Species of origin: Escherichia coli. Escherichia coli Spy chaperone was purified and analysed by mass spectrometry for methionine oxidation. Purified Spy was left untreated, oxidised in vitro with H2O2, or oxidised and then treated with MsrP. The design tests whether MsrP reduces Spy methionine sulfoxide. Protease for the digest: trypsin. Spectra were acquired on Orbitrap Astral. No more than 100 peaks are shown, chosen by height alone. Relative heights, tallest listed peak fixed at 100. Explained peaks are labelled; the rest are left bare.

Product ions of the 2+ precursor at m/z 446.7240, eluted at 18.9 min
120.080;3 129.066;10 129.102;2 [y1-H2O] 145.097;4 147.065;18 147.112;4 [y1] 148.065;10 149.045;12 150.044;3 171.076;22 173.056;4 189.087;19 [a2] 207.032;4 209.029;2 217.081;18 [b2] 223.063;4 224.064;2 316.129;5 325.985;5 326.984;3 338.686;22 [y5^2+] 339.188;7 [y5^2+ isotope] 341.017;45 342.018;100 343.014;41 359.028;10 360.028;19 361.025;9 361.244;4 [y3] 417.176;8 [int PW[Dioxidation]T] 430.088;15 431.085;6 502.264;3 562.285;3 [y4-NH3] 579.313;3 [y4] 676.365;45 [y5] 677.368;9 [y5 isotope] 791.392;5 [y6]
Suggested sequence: TDPW[Dioxidation]TLK, probability 90%
Theoretical neutral mass: 891.4338 Da; Precursor error: -0.4 ppm; Intensity explained: 29%; Bond coverage: 5 of 6; Protein: Protein-methionine-sulfoxide reductase catalytic subunit MsrP (msrP, Q8XB74); Residues: 109-115; Taxon: Escherichia coli